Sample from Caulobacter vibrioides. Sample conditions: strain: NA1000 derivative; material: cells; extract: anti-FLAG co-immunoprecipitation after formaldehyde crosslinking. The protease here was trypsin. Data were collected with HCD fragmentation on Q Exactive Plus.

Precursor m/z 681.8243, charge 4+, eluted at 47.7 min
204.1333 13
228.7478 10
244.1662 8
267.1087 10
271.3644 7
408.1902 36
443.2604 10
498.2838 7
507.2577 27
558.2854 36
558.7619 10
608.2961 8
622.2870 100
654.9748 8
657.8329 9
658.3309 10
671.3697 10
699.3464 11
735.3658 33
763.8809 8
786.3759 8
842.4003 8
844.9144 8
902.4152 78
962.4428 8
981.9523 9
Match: YDSVHGRFPGVVTSGEDWIDVGM[+15.9949]GK
Probability: 90%
Alternative assignments: none found
Modified residues: oxidation on M23
Calculated monoisotopic mass: 2723.2650 Da
Bonds covered: 10 of 24
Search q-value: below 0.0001
Measured neutral mass: 2723.268 Da
Residues the ladder does not order: Y1-F8, P9-G10, T13-D17, G22-M23, G24-K25
Matched peaks: y2+ (204.1333), y4+ (408.1902), y5-CH4SO+ (443.2604), y5+ (507.2577), y6-CH4SO+ (558.2854), b10++ (558.7619), b11++ (608.2961), y6+ (622.2870), b12++ (657.8329), b12++ iso1 (658.3309), y7-CH4SO+ (671.3697), b13-H2O++ (699.3464), y7+ (735.3658), b17++ (902.4152), b8+ (962.4428)